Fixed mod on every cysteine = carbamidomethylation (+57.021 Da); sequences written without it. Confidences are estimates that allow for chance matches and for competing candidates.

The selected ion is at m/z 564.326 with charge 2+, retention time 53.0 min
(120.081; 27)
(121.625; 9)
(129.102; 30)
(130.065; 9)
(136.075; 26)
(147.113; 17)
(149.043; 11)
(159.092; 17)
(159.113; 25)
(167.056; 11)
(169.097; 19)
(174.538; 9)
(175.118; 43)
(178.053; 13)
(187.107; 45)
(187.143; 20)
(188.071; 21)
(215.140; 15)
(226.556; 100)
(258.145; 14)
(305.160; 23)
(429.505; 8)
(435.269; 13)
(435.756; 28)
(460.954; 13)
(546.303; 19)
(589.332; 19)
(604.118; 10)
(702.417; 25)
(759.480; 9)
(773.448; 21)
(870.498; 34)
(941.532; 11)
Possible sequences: {"SVAPALTEALR": 0.99}
Formula: C49H86N14O16; Cleavages seen: 6 of 10; Protein match: Aldehyde dehydrogenase domain-containing protein (FOMPIDRAFT_56577, S8FCR0); Residues: 300-310; Measured neutral mass: 1126.637 Da; Order taken from the database: S1-V2, T7-L10
Annotation:
159.113,a(2)
169.097,b(2)-H2O
175.118,y(1)
187.107,b(2)
258.145,b(3)
435.756,y(8)++
589.332,y(5)
702.417,y(6)
773.448,y(7)
870.498,y(8)
941.532,y(9)

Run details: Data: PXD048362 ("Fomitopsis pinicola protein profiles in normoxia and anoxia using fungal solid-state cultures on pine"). Biological source: Fomitopsis pinicola. Proteins were subjected to digestion with trypsin. Instrument used: Orbitrap Exploris 480.